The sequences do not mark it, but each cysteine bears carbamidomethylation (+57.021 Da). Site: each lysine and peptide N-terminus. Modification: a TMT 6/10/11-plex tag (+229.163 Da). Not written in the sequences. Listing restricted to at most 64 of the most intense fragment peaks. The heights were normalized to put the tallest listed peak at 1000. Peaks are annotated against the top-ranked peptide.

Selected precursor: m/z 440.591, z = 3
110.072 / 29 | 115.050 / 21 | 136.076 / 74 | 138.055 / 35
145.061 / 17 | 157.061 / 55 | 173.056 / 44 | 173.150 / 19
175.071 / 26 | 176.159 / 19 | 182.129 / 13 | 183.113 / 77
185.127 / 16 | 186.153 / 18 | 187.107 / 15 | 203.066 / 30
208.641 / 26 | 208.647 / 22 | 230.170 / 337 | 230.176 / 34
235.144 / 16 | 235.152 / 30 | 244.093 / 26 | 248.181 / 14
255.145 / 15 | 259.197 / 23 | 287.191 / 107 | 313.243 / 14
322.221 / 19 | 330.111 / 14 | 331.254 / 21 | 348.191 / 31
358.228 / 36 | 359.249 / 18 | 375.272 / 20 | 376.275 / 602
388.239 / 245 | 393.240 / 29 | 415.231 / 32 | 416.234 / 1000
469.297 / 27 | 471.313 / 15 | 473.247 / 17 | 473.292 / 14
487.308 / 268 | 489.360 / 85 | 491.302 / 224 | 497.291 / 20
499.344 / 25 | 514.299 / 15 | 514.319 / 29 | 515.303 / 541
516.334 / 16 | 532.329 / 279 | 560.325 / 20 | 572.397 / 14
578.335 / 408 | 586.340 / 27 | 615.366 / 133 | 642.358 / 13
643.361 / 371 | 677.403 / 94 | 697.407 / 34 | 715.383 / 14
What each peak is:
416.234,b2
376.275,y1
515.303,b3
578.335,y3
643.361,b4
230.170,whole tag
487.308,a3
388.239,a2
491.302,y2
615.366,a4
287.191,b1
677.403,y4
203.066,int SD
175.071,int SD-CO
259.197,a1
497.291,b3-H2O
560.325,y3-H2O
359.249,y1-NH3
187.107,int VS
473.292,y2-H2O
Leading candidate: GEVQVSDK 0.99
Mods: only the fixed ones | Elemental formula: C51[13C]8H100N12[15N]2O19 | Matched intensity: 76% | Bond coverage: 7 of 7 | Protein: Ribosome maturation protein SBDS (SBDS, Q9Y3A5) | Neutral mass: 1318.751 Da

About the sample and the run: The specimen is from Homo sapiens. Recorded for this sample: run type: fraction series; material: cells; fraction: 2. The peptides result from digestion with trypsin. MS/MS on Q Exactive HF, fragmentation by HCD.